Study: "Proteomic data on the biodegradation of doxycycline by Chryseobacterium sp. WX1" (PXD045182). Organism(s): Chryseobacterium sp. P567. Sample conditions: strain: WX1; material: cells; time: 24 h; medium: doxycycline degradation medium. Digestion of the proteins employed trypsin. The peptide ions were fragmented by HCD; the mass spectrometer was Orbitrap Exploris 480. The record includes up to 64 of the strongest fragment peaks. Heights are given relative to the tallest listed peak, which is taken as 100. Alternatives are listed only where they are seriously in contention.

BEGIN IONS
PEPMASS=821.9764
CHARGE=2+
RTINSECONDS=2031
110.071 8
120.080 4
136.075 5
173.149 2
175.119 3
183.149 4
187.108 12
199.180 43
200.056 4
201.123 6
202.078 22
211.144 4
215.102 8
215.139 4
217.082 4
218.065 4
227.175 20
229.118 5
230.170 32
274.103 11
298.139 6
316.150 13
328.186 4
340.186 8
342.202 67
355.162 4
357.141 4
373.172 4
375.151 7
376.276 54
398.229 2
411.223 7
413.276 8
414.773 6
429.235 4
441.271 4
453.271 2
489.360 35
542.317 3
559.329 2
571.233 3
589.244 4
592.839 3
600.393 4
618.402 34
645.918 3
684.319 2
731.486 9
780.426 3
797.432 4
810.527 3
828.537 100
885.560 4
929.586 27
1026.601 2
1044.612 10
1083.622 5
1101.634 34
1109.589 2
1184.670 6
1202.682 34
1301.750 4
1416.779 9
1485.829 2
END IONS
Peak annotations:
376.28,y(1) +K(+229.16)
489.36,y(2) +I
618.40,y(3) +E
731.49,y(4) +I
828.54,y(5) +P
1044.61,y(7) +SE
1101.63,y(8) +G
1202.68,y(9) +T
1301.75,y(10) +V
1416.78,y(11) +D
227.18,b(2) +II
342.20,b(3) +D
441.27,b(4) +V
542.32,b(5) +T
600.39,y(3)-H2O
810.53,y(5)-H2O
1026.60,y(7)-H2O
1083.62,y(8)-H2O
1184.67,y(9)-H2O
592.84,y(9)-H2O 2+
199.18,a(2)
413.28,a(4)
183.15,int. PI-CO
187.11,int. DV-CO
201.12,int. VT
211.14,int. PI
215.10,int. DV
217.08,int. SE
229.12,int. ID
274.10,int. GSE
298.14,int. DVT-H2O
316.15,int. DVT
328.19,int. IDV
340.19,int. EPI
373.17,int. DVTG
375.15,int. TGSE
429.24,int. IDVT
453.27,int. PIEI
230.17,whole tag
Candidate: IIDVTGSEPIEIK(+229.16)
Estimated probability: 99%
Modifications: a TMT 6/10/11-plex tag on K13 | Theoretical neutral mass: 1641.9392 Da | Precursor error: -0.6 ppm | Matched intensity: 82% | Backbone bonds with an ion: 10 of 12 | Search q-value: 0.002 | From protein: 2,3,4,5-tetrahydropyridine-2,6-dicarboxylate N-succinyltransferase (EG352_02520, A0AAD0YQZ3) | Observed mass: 1641.938 Da